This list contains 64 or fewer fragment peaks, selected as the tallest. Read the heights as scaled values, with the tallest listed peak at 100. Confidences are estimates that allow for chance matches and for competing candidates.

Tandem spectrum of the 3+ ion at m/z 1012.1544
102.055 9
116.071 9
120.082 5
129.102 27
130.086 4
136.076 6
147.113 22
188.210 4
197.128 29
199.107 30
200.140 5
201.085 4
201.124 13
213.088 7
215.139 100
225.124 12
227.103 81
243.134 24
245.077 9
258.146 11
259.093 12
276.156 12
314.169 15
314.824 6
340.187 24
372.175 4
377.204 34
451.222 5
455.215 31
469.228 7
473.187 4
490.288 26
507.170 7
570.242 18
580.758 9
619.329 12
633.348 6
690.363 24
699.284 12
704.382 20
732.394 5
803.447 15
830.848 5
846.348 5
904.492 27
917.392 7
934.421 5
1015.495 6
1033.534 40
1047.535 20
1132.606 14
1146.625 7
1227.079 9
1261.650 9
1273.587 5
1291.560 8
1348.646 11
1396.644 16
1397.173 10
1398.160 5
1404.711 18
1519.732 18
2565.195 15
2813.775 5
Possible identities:
1) ELPELDDEFAKDIDE[Methyl]EVETLAELTEK	0.80
2) ELPELDDEFAKDID[Methyl]EEVETLAELTEK	0.05
3) something unlisted	0.15
Localization is not certain.
Organism: Bacillus subtilis | Precursor neutral mass: 3033.441 Da
Peaks accounted for (best match): {"102.055": "a1", "120.082": "immonium F", "129.102": "y1-H2O", "130.086": "y1-NH3", "147.113": "y1", "199.107": "PE-CO internal", "200.140": "AK internal", "201.085": "AE internal", "215.139": "a2", "225.124": "b2-H2O", "227.103": "PE internal", "243.134": "b2", "245.077": "DE internal", "258.146": "y2-H2O", "259.093": "DE[Methyl] internal", "276.156": "y2", "314.169": "LAE internal", "340.187": "b3", "372.175": "IDE[Methyl] internal", "377.204": "y3", "451.222": "b4-H2O", "455.215": "PELD internal", "469.228": "b4", "473.187": "ELDD internal", "490.288": "y4", "507.170": "DDEF internal", "570.242": "PELDD internal", "619.329": "y5", "690.363": "y6", "699.284": "PELDDE internal", "803.447": "y7", "904.492": "y8", "1033.534": "y9", "1047.535": "y18++", "1132.606": "y10", "1227.079": "y21++", "1261.650": "y11", "1396.644": "y24++", "1404.711": "y12", "1519.732": "y13"}

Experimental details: The sample was taken from Bacillus subtilis subsp. subtilis str. 168. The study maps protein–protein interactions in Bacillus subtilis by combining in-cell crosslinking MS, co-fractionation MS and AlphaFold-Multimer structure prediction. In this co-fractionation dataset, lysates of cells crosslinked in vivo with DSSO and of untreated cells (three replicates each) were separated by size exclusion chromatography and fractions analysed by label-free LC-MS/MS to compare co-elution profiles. Experimental condition: strain: 168. Proteins were subjected to digestion with trypsin. The instrument in this experiment was Q Exactive.